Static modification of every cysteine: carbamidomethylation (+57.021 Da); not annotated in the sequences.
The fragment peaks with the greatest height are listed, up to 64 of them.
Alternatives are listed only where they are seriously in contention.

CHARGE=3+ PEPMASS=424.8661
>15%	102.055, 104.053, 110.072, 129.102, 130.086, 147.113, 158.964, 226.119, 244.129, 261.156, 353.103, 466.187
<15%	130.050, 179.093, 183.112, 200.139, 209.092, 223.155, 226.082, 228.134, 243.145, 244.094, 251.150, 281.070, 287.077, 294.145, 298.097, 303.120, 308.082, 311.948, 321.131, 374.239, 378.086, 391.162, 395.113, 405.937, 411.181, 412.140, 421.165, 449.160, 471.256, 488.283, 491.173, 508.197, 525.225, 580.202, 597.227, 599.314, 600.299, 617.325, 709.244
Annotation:
147.113: y1 +K
261.156: y2 +N
374.239: y3 +I
488.283: y4 +N
617.325: y5 +E
412.140: b3 +NCH
525.225: b4 +L
129.102: y1-18
130.086: y1-17
243.145: y2-18
244.129: y2-17
471.256: y4-17
599.314: y5-18
600.299: y5-17
395.113: b3-17
508.197: b4-17
411.181: internal-CHL
102.055: immonium E
104.053: immonium M
110.072: immonium H
Rank 1: NCHLMENINK, probability 0.99
Modifications: only the fixed ones
Chemical formula: C51H85N17O17S2
Calculated monoisotopic mass: 1271.5751 Da
Precursor error: +1.1 ppm
Bond coverage: 7 of 9
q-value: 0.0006
Measured neutral mass: 1271.576 Da

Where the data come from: The material is from Rattus norvegicus. Recorded for this sample: method: nanoLC-MS/MS, data-dependent acquisition, label-free. The digest was prepared with trypsin.